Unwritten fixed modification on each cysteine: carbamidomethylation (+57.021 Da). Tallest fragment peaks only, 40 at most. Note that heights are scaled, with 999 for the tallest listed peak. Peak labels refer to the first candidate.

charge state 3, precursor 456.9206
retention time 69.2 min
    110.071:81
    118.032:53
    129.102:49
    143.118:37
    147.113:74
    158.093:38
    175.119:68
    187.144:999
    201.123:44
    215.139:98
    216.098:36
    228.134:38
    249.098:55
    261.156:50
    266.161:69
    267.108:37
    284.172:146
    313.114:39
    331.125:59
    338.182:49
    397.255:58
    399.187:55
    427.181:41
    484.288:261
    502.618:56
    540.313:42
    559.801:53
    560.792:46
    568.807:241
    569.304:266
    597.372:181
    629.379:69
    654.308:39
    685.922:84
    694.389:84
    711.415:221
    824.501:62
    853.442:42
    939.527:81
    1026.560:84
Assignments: 147.113: y1, 284.172: y2, 397.255: y3, 484.288: y4, 597.372: y5, 711.415: y6, 824.501: y7, 939.527: y8, 1026.560: y9, 215.139: b2, 129.102: y1-H2O, 266.161: y2-H2O, 694.389: y6-NH3, 568.807: y10-H2O^2, 569.304: y10-NH3^2, 187.144: a2, 201.123: internal-LS, 216.098: internal-QS, 228.134: internal-LN, 313.114: internal-QSD-H2O, 331.125: internal-QSD, 338.182: internal-SLH, 110.071: imm. H
Likeliest peptide: TIQSDLNLSLHK
Probability correct: 99%
Could also be: none
Mods: none | Mass error: -0.7 ppm | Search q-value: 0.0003 | Source protein: Structural maintenance of chromosomes protein 2 (SMC2, P38989) | Location: 716-727 | Species: Saccharomyces cerevisiae | Observed mass: 1367.740 Da

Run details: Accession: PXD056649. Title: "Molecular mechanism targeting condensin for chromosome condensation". organism=Saccharomyces cerevisiae. The proteins had been digested by trypsin. Note that the instrument was Orbitrap Fusion Lumos.